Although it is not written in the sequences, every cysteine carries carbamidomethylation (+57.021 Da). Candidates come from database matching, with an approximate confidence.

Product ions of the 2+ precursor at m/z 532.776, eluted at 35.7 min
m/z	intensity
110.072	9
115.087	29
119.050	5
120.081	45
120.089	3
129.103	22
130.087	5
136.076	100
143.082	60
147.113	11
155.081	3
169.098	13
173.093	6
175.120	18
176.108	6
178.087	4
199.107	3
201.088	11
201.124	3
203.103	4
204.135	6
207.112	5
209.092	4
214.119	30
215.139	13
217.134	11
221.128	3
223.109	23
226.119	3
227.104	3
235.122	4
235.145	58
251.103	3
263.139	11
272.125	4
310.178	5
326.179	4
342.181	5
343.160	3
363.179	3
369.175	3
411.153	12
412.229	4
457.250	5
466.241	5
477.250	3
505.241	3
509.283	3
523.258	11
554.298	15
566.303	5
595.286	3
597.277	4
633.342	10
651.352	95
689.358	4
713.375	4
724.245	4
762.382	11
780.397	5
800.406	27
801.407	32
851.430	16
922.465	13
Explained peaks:
* 147.113 = y1 +K
* 310.178 = y2 +Y
* 457.250 = y3 +F
* 554.298 = y4 +P
* 651.352 = y5 +P
* 326.179 = y5++
* 780.397 = y6 +E
* 851.430 = y7 +A
* 922.465 = y8 +A
* 143.082 = b2 +AA
* 214.119 = b3 +A
* 129.103 = y1-H2O
* 130.087 = y1-NH3
* 762.382 = y6-H2O
* 115.087 = a2
* 173.093 = internal AE-CO
* 199.107 = internal EP-CO
* 201.088 = internal AE
* 209.092 = internal EP-H2O
* 227.104 = internal EP
* 272.125 = internal AAE
* 342.181 = internal PPF
* 343.160 = internal AAAE
* 369.175 = internal AAEP
* 120.081 = imm F
* 136.076 = imm Y
Likeliest peptide: AAAAEPPFYK
Probability: 0.99
Modifications: none; Formula: C51H73N11O14; Share of listed intensity explained: 60%; Source protein: Insulin receptor substrate 4 (IRS4, O14654); Species: Homo sapiens; Observed mass: 1063.537 Da

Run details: Derived from Homo sapiens. Fragmentation used: HCD.